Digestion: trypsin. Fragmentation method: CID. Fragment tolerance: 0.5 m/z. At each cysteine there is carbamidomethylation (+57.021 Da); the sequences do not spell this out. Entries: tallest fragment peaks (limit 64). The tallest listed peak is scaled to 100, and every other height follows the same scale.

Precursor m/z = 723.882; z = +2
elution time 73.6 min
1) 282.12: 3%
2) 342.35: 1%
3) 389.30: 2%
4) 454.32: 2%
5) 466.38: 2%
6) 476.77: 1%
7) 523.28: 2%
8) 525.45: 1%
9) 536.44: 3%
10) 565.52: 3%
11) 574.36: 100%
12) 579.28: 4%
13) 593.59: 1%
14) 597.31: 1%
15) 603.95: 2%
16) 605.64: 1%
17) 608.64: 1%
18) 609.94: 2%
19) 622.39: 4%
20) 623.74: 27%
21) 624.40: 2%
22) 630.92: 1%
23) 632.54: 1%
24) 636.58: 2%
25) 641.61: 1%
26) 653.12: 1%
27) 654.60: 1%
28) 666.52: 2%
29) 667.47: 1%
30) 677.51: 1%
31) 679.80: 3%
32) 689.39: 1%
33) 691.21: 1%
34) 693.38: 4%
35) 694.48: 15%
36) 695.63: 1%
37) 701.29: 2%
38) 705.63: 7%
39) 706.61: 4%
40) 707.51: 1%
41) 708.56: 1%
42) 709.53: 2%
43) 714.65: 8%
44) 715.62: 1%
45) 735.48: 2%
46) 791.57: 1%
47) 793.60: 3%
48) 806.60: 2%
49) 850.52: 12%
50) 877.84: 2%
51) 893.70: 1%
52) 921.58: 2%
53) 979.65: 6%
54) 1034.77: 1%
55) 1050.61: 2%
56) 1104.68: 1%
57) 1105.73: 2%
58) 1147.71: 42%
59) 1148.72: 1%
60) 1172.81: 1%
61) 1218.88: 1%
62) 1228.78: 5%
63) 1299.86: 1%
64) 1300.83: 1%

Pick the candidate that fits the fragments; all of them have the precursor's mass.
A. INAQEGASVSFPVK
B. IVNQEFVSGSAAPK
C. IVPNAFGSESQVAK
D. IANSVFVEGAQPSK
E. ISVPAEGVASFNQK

E

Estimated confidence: 99%
Assigned peaks: 536.44 -> y4; 565.52 -> y11-H2O++; 574.36 -> y11++; 623.74 -> y12++; 694.48 -> y6; 695.63 -> y6 isotope; 714.65 -> precursor-H2O++; 793.60 -> y7; 850.52 -> y8; 979.65 -> y9; 1050.61 -> y10; 1147.71 -> y11; 1148.72 -> y11 isotope; 1228.78 -> y12-H2O